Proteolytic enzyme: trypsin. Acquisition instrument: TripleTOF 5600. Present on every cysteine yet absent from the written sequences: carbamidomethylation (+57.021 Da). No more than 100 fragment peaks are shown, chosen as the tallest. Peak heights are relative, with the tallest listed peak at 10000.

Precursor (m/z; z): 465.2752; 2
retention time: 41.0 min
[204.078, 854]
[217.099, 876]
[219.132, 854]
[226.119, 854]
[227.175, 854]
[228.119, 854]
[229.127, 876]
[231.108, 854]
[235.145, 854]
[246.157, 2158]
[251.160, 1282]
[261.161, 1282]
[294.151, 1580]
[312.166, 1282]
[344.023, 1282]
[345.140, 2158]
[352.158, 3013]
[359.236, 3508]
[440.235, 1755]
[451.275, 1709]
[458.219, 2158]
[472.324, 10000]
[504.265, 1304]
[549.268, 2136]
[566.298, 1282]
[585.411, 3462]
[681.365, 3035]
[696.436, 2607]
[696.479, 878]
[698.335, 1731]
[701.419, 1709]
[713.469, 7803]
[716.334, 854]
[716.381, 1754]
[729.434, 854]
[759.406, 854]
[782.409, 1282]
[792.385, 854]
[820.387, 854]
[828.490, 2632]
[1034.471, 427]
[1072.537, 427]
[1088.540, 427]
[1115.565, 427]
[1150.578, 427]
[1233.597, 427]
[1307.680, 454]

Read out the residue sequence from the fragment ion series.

Neutral precursor mass: 928.536 Da, from m/z 465.2752 at charge 2+.

For the y series, read from the C-terminus and start from water plus a proton (19.018):
y2 246.157: +227.139 = a gap, perhaps A + R, or L/I + N, or Q + V
y3 359.236: +113.079 = L/I
y4 472.324: +113.088 = L/I
y5 585.411: +113.087 = L/I
y6 713.469: +128.058 = Q
y7 828.490: +115.021 = D
From the last y ion to the intact peptide (MH+): 101.05 = T

b series read N-terminus first; origin at a proton (1.007):
b? 345.140: +344.133 = an unresolved gap
b? 458.219: +113.079 = L/I

So far the sequence reads TDQLLL{227.139}, with masses in place of the unread parts. Mass does not tell L from I, so L stands for either.

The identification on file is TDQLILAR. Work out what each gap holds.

227.139: AR, 227.138 by calculation
Peptide mass: 928.534 Da (calculated).

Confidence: 99%
Assigned peaks:
246.16 y2
359.24 y3
472.32 y4
585.41 y5
713.47 y6
828.49 y7
345.14 b3
458.22 b4
229.13 y2-NH3
696.44 y6-NH3
227.18 LI internal